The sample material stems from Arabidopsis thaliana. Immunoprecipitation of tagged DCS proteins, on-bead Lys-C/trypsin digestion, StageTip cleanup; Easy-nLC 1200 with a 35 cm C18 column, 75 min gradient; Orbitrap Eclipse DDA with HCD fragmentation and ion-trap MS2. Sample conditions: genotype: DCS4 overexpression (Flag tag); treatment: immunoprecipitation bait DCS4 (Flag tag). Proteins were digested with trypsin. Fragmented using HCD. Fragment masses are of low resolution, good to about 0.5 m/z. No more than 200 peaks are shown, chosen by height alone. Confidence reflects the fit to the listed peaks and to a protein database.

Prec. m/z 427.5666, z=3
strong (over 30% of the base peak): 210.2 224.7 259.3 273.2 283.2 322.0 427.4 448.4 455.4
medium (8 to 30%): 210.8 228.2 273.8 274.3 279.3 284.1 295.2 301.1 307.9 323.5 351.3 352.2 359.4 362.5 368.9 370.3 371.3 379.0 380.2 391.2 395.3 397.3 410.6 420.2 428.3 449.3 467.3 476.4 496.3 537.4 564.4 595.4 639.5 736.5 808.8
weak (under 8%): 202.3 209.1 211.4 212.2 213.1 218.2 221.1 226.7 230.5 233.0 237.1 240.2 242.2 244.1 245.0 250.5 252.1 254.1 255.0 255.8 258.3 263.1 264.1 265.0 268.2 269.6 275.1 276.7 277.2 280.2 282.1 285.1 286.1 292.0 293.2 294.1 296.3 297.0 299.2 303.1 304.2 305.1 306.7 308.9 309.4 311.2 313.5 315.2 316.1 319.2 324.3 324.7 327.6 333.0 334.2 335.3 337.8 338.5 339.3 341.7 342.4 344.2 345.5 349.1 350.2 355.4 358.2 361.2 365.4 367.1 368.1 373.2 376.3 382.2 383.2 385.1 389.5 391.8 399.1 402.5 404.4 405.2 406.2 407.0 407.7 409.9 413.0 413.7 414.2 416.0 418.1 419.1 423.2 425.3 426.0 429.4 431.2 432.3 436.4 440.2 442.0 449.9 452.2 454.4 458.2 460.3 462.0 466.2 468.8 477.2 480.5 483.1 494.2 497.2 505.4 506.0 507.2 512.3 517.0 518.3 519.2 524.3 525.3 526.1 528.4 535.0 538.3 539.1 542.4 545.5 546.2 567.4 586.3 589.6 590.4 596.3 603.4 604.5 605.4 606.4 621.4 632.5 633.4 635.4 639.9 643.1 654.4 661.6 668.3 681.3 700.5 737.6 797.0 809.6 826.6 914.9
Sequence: GHRPPPPSPGKPG
Conf.: 0.99
Modified residues: none; Formula: C57H89N19O15; Mass error: -0.5 ppm; Cleavages seen: 6 of 12; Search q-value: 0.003; From protein: Glycerol-3-phosphate 2-O-acyltransferase 4 (GPAT4, Q9LMM0); Residues: 292-304; Taxon: Arabidopsis thaliana; Precursor neutral mass: 1279.678 Da; Specificity: one end was not made by the enzyme; Order taken from the database: G1-R3, P9-G13
Fragment ions:
m/z 455.4: y5
m/z 228.2: y5++
m/z 542.4: y6
m/z 639.5: y7
m/z 736.5: y8
m/z 368.9: y8++
m/z 351.3: b3
m/z 448.4: b4
m/z 224.7: b4++
m/z 273.2: b5++
m/z 322.0: b6++
m/z 826.6: b8
m/z 283.2: y3-H2O
m/z 449.3: b4 13C
m/z 737.6: y8 13C